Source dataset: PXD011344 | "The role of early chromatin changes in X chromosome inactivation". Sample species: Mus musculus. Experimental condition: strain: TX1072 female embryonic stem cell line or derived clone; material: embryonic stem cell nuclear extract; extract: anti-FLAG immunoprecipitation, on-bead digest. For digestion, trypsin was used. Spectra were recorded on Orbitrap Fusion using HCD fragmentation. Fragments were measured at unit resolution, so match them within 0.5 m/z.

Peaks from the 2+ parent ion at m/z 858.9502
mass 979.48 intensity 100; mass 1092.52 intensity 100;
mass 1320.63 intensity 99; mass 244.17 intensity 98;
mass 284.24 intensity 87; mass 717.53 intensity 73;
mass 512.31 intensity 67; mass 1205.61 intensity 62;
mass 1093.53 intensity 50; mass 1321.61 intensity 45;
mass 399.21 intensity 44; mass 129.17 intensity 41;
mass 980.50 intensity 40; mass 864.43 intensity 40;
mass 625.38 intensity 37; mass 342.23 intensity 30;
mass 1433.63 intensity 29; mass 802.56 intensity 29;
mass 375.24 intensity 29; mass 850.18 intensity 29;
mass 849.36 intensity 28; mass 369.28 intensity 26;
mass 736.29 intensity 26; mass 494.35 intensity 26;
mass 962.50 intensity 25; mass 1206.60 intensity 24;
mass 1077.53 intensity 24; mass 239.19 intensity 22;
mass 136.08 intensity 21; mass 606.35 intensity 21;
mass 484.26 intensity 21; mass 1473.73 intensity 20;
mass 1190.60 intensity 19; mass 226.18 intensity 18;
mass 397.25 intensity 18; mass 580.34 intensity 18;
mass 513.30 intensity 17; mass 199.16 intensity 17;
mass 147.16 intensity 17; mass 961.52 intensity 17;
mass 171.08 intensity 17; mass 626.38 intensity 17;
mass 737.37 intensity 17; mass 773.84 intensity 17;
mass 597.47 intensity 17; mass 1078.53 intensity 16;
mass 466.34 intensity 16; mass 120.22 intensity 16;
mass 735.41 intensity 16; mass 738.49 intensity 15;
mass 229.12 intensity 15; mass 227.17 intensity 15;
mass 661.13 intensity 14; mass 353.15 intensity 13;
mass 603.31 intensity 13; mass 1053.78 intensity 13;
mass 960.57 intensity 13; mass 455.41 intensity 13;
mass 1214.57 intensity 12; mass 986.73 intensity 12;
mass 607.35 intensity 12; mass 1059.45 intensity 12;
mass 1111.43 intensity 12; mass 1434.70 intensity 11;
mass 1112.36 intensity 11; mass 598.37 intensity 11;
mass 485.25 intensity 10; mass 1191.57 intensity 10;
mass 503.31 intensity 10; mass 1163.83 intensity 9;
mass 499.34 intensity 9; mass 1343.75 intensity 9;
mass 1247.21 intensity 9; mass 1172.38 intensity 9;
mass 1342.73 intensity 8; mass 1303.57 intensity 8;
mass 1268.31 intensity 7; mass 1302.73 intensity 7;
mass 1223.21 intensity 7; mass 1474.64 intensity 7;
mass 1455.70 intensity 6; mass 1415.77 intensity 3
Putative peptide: LGILDLLDEECKMPK - 99%
Calculated mass: 1715.8838 Da
Mass error: +1.2 ppm
Backbone bonds with an ion: 14 of 14
Protein: Unconventional myosin-Va (Myo5a, Q99104)
Location: 503-517
Stretches of unproven order: none
Explained peaks: 129.17 is y1-H2O; 147.16 is y1; 171.08 is b2; 226.18 is y2-H2O; 244.17 is y2; 284.24 is b3; 369.28 is a4; 375.24 is y3; 397.25 is b4; 484.26 is a5; 494.35 is b5-H2O; 503.31 is y4; 512.31 is b5; 513.30 is b5+i; 597.47 is a6; 603.31 is y10^2; 606.35 is y5; 625.38 is b6; 626.38 is b6+i; 717.53 is y12^2; 735.41 is y6; 773.84 is y13^2; 802.56 is y14^2; 850.18 is precursor-H2O^2; 864.43 is y7; 979.48 is y8; 980.50 is y8+i; 1092.52 is y9; 1093.53 is y9+i; 1205.61 is y10; 1206.60 is y10+i; 1214.57 is b11; 1302.73 is y11-H2O; 1303.57 is y11-NH3; 1320.63 is y11; 1321.61 is y11+i; 1342.73 is b12; 1415.77 is y12-H2O; 1433.63 is y12; 1434.70 is y12+i; 1455.70 is b13-H2O; 1473.73 is b13; 1474.64 is b13+i